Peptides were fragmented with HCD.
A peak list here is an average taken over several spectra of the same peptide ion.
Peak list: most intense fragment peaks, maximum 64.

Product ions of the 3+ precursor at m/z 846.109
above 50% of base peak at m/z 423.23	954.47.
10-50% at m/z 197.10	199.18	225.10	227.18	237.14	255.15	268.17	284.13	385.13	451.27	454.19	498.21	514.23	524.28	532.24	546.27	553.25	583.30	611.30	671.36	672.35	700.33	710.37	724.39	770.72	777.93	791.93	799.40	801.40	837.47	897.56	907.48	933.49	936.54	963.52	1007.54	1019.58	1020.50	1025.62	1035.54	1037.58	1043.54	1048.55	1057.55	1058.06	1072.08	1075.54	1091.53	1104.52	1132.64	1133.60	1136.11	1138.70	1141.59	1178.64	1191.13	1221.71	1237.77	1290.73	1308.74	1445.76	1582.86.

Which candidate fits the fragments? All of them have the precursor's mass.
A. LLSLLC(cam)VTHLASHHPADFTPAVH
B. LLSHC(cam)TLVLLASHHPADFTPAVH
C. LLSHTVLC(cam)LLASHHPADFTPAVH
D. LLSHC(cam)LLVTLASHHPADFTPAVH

LLSHC(cam)LLVTLASHHPADFTPAVH, choice D.

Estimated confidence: 99%
Peaks accounted for:
* 255.15 = y2
* 423.23 = y4
* 524.28 = y5
* 671.36 = y6
* 954.47 = y9
* 1091.53 = y10
* 546.27 = y10²⁺
* 963.52 = y18²⁺
* 1043.54 = y19²⁺
* 770.72 = y21³⁺
* 227.18 = b2
* 451.27 = b4
* 611.30 = b5
* 724.39 = b6
* 837.47 = b7
* 936.54 = b8
* 1037.58 = b9
* 1221.71 = b11
* 1308.74 = b12
* 1582.86 = b14
* 791.93 = b14²⁺
* 933.49 = b17²⁺
* 1057.55 = b19²⁺
* 1141.59 = b21²⁺
* 1191.13 = b22²⁺
* 237.14 = y2-H2O
* 1019.58 = b9-H2O
* 1290.73 = b12-H2O
* 1048.55 = b19-H2O²⁺
* 199.18 = a2
* 583.30 = a5
* 197.10 = internal SH-CO
* 225.10 = internal SH
* 268.17 = internal PAV
* 284.13 = internal PAD
* 385.13 = internal SHC(cam)
* 498.21 = internal LSHC(cam)
* 532.24 = internal PADFT
* 672.35 = y6 isotope
* 1058.06 = b19²⁺ isotope